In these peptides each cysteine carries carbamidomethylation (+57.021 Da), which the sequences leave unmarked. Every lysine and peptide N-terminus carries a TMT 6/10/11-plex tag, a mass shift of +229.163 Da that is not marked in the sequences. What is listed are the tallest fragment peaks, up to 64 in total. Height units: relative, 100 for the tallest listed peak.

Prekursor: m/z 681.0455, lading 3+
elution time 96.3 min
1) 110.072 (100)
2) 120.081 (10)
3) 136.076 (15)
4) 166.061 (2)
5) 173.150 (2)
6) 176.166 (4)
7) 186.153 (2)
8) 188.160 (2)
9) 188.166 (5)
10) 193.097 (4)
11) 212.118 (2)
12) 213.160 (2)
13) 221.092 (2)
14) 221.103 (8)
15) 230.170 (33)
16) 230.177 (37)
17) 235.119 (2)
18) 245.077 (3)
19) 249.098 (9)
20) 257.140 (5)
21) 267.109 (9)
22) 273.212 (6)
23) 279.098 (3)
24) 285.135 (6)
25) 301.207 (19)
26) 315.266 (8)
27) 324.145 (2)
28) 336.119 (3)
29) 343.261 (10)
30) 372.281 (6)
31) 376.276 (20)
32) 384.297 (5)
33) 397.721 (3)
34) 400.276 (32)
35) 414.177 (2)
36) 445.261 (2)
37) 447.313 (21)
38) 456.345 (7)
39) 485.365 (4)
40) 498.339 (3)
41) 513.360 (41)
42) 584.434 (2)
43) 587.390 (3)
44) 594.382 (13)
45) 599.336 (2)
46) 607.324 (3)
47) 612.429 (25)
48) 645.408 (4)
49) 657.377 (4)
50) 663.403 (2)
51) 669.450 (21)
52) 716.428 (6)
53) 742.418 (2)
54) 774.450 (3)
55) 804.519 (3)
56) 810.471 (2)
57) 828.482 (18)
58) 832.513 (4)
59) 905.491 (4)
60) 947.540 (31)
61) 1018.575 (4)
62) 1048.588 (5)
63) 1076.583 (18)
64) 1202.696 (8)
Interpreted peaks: 376.276 -> y1 +K, 447.313 -> y2 +A, 594.382 -> y3 +F, 828.482 -> y5 +FS, 301.207 -> b1 +A, 400.276 -> b2 +V, 513.360 -> b3 +L, 612.429 -> b4 +V, 669.450 -> b5 +G, 832.513 -> b6 +Y, 947.540 -> b7 +D, 1076.583 -> b8 +E, 607.324 -> b9++ +H, 663.403 -> y4-H2O, 810.471 -> y5-H2O, 273.212 -> a1, 372.281 -> a2, 485.365 -> a3, 584.434 -> a4, 804.519 -> a6, 1048.588 -> a8, 193.097 -> int GY-CO, 213.160 -> int VL, 221.092 -> int GY, 245.077 -> int DE, 249.098 -> int EH-H2O, 257.140 -> int HF-CO, 267.109 -> int EH, 279.098 -> int YD, 285.135 -> int HF, 336.119 -> int GYD, 414.177 -> int EHF, 110.072 -> Imm-H, 120.081 -> Imm-F, 136.076 -> Imm-Y, 230.170 -> tag ion
ID: AVLVGYDEHFSFAK
Conf.: 99%
Monoisotopic mass: 2040.1086 Da | Bonds covered: 12 of 13 | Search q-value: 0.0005 | Organism: Homo sapiens

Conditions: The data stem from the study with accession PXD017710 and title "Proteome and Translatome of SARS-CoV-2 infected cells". The biological source of the sample is Homo sapiens. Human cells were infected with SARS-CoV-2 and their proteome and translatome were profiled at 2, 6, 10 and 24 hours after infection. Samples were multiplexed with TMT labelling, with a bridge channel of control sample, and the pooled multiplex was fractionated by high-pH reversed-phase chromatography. Sample details: run type: fraction series; material: cells; fraction: 7. The enzyme used for digestion was trypsin. Spectra were acquired by HCD fragmentation; the instrument was Q Exactive HF.